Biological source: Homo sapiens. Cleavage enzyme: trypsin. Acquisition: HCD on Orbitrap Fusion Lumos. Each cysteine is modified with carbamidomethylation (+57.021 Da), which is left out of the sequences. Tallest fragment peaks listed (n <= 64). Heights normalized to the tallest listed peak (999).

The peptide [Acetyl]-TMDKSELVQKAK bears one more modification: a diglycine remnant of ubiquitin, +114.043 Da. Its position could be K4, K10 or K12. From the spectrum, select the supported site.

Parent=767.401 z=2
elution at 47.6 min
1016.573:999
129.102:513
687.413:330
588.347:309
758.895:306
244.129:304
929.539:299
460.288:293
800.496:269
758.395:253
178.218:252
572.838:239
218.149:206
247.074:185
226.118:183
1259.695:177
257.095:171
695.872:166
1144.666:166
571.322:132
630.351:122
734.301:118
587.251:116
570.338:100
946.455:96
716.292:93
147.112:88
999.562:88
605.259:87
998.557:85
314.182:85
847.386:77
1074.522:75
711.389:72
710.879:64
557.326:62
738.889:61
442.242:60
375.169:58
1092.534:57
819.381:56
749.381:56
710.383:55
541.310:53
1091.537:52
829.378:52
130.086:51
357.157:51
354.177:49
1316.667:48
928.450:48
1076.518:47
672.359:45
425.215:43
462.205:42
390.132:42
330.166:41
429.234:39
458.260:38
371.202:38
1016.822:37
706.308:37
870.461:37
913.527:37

K10 carries the modification: [Acetyl]-TMDKSELVQK[GG]AK. y1 at 147.112 and y2 at 218.149 can be matched with the modification on K10, but not with it on K12. A fit to y4 at 588.347, y5 at 687.413 and y8 at 1016.573 is obtained with K10 and not with K4.

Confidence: 99%
Assignments: 147.11 -> y1, 218.15 -> y2, 460.29 -> y3, 588.35 -> y4, 687.41 -> y5, 800.50 -> y6, 929.54 -> y7, 1016.57 -> y8, 1144.67 -> y9, 572.84 -> y9++, 1259.70 -> y10, 630.35 -> y10++, 695.87 -> y11++, 390.13 -> b3, 605.26 -> b5, 734.30 -> b6, 847.39 -> b7, 946.46 -> b8, 1074.52 -> b9, 129.10 -> y1-H2O, 130.09 -> y1-NH3, 570.34 -> y4-H2O, 571.32 -> y4-NH3, 998.56 -> y8-H2O, 257.10 -> b2-H2O, 587.25 -> b5-H2O, 716.29 -> b6-H2O, 829.38 -> b7-H2O, 928.45 -> b8-H2O, 706.31 -> a6, 758.40 -> precursor-H2O++, 244.13 -> internal-DK, 247.07 -> internal-MD, 314.18 -> internal-K[GG]A, 330.17 -> internal-SEL, 371.20 -> internal-QK[GG], 375.17 -> internal-MDK, 429.23 -> internal-SELV, 442.24 -> internal-QK[GG]A, 458.26 -> internal-KSEL, 541.31 -> internal-VQK[GG]A, 758.90 -> precursor-H2O++ M+1, 999.56 -> y8-H2O M+1